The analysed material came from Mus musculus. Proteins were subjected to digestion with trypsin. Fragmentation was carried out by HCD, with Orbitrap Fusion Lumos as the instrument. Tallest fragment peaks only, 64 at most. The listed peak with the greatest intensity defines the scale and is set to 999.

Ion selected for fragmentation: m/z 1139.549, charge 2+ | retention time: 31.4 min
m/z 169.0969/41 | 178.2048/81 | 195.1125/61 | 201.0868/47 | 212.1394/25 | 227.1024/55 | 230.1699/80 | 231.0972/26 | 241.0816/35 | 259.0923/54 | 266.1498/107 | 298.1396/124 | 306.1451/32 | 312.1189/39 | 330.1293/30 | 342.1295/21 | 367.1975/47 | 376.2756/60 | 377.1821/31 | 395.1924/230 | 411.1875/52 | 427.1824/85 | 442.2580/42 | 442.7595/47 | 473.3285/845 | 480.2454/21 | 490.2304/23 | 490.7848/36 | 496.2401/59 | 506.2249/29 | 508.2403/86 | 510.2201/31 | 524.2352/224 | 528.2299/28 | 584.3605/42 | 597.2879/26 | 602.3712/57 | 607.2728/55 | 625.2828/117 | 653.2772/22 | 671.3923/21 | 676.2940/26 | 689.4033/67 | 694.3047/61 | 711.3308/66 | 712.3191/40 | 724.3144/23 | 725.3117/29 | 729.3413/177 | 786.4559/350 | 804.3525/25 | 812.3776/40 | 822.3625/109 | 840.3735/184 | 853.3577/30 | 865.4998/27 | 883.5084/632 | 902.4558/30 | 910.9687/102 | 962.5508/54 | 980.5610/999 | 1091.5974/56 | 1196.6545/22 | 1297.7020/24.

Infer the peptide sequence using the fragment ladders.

The uncharged mass of the precursor at m/z 1139.549 (2+) is 2277.083 Da.

The y-ion series, read from the C-terminus, with a start of 19.018 (water plus a proton):
y1 376.2756: +357.2578 = K(+229.16)
y2 473.3285: +97.0529 = P
y3 602.3712: +129.0427 = E
y4 689.4033: +87.0321 = S
y5 786.4559: +97.0526 = P
y6 883.5084: +97.0525 = P
y7 980.5610: +97.0526 = P
Whole peptide (MH+) minus the last y ion: 1297.53 = a stretch that the mass alone does not identify

Reading from the N-terminal end, the b series starts at a proton (1.007):
b2 259.0923: +258.0850 = tentatively E + E
b3 330.1293: +71.0370 = A
b? 653.2772: +323.1479 = a gap (could be H + W, in either order)
b? 724.3144: +71.0372 = A
b? 853.3577: +129.0433 = E

Between the cleavages of b 853.3577 and y 980.5610, by the precursor mass: 445.18 = a stretch that the mass alone does not identify

From these steps alone: <gap 258.0850>A<gap 323.1479>AE<gap 445.18>PPPSEPK[TMT6plex].

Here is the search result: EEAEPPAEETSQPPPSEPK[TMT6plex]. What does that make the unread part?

258.0850 Da is EE, whose residues add up to 258.085.
323.1479 Da is EPP, whose residues add up to 323.148.
445.18 Da is ETSQ, whose residues add up to 445.181.
Its calculated mass is 2277.085 Da, and the precursor gives 2277.083.

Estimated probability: 0.99
Matched peaks:
376.28	y1+
473.33	y2+
602.37	y3+
689.40	y4+
786.46	y5+
883.51	y6+
980.56	y7+
259.09	b2+
330.13	b3+
653.28	b6+
724.31	b7+
853.36	b8+
584.36	y3-H2O+
671.39	y4-H2O+
865.50	y6-H2O+
962.55	y7-H2O+
1091.60	y8-NH3+
241.08	b2-H2O+
312.12	b3-H2O+
231.10	a2+
625.28	a6+
169.10	int(PA)
195.11	int(PP)
201.09	int(EA)
227.10	int(EP)
266.15	int(PPA)
298.14	int(AEP)
395.19	int(AEPP)
411.19	int(PPSE)
427.18	int(EAEP)
508.24	int(PPPSE)
524.24	int(PPAEE)
528.23	int(PAEET)
230.17	whole tag